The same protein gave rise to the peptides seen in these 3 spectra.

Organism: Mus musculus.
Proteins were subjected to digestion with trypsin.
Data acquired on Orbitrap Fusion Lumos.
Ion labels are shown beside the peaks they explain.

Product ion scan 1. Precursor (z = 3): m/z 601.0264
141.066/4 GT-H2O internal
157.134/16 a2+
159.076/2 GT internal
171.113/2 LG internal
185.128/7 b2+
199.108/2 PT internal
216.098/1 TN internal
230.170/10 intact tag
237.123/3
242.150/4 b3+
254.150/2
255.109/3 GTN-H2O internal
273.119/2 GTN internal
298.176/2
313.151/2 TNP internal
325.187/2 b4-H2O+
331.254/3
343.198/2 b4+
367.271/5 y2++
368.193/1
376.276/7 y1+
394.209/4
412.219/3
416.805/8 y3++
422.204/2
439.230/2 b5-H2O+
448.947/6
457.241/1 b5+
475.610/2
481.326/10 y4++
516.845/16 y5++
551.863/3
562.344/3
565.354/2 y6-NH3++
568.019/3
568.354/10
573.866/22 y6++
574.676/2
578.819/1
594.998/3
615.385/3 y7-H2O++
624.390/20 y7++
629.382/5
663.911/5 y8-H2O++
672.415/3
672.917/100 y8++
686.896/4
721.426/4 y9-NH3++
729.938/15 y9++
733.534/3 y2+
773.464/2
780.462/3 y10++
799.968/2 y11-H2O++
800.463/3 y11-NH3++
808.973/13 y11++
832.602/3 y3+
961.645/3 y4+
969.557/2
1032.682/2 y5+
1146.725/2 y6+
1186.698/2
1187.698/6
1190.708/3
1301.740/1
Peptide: ALGTNPTNAEVK(tmt)K(tmt) (firm, 99%)

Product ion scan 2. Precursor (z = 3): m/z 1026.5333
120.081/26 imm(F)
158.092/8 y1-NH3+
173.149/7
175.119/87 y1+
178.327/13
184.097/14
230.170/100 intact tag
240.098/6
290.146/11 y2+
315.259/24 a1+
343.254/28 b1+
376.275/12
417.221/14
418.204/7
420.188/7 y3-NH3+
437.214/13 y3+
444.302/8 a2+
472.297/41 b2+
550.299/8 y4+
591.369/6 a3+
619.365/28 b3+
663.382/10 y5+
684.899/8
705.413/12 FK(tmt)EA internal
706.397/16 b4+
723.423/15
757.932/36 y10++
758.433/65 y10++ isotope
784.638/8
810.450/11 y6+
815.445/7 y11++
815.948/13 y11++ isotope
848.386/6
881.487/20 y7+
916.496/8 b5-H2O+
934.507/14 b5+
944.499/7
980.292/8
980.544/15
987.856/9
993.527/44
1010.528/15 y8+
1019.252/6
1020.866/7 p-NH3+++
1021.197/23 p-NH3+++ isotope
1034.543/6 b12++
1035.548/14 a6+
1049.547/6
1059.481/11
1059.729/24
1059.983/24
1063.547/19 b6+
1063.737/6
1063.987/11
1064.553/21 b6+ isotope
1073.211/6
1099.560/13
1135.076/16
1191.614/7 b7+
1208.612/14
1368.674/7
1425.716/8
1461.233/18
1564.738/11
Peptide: (tmt)-IEFSK(succ)EQQEDFK(tmt)EAFLLFDR (good, 90%)

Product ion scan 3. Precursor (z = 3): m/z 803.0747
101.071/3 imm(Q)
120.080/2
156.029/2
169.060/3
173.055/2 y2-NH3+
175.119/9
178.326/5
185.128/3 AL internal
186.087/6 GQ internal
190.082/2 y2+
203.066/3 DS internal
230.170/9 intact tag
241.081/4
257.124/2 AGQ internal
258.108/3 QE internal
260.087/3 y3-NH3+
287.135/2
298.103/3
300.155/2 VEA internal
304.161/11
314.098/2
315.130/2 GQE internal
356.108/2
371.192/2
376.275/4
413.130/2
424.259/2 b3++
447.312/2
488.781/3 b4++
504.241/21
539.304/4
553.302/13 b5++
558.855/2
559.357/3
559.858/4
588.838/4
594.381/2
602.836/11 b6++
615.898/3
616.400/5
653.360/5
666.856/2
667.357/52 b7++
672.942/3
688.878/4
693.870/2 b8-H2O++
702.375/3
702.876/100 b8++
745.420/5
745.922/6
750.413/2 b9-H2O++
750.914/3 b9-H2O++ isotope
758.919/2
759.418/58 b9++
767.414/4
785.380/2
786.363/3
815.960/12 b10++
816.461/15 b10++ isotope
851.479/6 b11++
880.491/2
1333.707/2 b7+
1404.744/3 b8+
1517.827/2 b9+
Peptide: (tmt)-MK(tmt)EEEVEALLAGQEDSNG (firm, 99%)

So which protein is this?
Myosin light chain 1/3, skeletal muscle isoform (Myl1, P05977).

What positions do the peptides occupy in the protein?
IEFSKEQQEDFKEAFLLFDR (39-58), ALGTNPTNAEVKK (75-87), MKEEEVEALLAGQEDSNG (157-174).

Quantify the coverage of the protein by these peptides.
27% (51 of 188 residues).